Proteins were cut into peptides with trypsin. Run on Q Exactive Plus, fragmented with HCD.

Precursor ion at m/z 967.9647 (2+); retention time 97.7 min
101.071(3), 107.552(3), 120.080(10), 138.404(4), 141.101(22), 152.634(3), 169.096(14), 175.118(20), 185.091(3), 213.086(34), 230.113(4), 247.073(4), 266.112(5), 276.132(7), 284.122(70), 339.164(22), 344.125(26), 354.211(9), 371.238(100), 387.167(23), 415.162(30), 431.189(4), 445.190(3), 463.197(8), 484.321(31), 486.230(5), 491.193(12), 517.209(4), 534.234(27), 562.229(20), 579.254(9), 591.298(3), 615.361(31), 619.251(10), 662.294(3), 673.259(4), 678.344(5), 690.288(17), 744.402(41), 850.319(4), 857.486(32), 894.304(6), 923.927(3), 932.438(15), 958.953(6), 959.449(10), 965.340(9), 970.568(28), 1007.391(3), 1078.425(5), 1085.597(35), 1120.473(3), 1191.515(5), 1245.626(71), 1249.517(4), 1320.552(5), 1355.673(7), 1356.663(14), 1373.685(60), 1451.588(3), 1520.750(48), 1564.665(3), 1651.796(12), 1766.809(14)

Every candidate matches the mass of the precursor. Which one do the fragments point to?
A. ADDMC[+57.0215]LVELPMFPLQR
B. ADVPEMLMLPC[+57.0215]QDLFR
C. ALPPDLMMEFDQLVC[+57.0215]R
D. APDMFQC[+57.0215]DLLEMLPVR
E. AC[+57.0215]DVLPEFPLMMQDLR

D fits best. Matched b and y ions per candidate: 2 for A, 3 for B, 2 for C, 26 for D and 2 for E.

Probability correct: 0.99
Peak identities: 101.071 imm. Q | 120.080 imm. F | 141.101 a2 | 169.096 b2 | 175.118 y1 | 185.091 int. PD-CO | 213.086 int. PD | 247.073 int. DM | 266.112 b3-H2O | 276.132 int. FQ | 284.122 b3 | 344.125 int. PDM | 354.211 y3-NH3 | 371.238 y3 | 387.167 a4 | 415.162 b4 | 484.321 y4 | 491.193 int. PDMF | 534.234 a5 | 562.229 b5 | 615.361 y5 | 619.251 int. PDMFQ | 662.294 a6 | 673.259 b6-NH3 | 678.344 y11-H2O++ | 690.288 b6 | 744.402 y6 | 850.319 b7 | 857.486 y7 | 923.927 y15-NH3++ | 932.438 y15++ | 958.953 precursor-H2O++ | 959.449 precursor-NH3++ | 965.340 b8 | 970.568 y8 | 1078.425 b9 | 1085.597 y9 | 1191.515 b10 | 1245.626 y10 | 1320.552 b11 | 1355.673 y11-H2O | 1356.663 y11-NH3 | 1373.685 y11 | 1451.588 b12 | 1520.750 y12 | 1564.665 b13 | 1651.796 y13 | 1766.809 y14